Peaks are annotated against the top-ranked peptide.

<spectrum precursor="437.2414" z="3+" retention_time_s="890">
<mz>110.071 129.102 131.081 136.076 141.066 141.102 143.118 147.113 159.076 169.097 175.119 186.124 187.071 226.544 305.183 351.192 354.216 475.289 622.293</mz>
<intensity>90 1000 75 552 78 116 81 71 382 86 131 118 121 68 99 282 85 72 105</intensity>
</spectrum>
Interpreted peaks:
147.113 y1
305.183 y3
475.289 y5
351.192 y7 2+
186.124 b2
354.216 b4
129.102 y1-H2O
169.097 b2-NH3
Call: GKPAPTGPEGLTGK
Certainty: high, 90%
PTMs: none | Precursor mass error: -1.1 ppm | Share of listed intensity explained: 50% | Bonds covered: 6 of 13 | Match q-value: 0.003 | From protein: Cystine-binding protein (CCNA_01508, A0A0H3C890) | Protein positions: 134-147

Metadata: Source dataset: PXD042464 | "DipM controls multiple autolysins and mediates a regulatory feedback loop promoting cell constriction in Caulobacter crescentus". Sample source (organism): Caulobacter vibrioides. Sample conditions: strain: NA1000 derivative; material: cells; extract: anti-FLAG co-immunoprecipitation after formaldehyde crosslinking. Digested with trypsin. Fragmentation was carried out by HCD, with Q Exactive Plus as the instrument.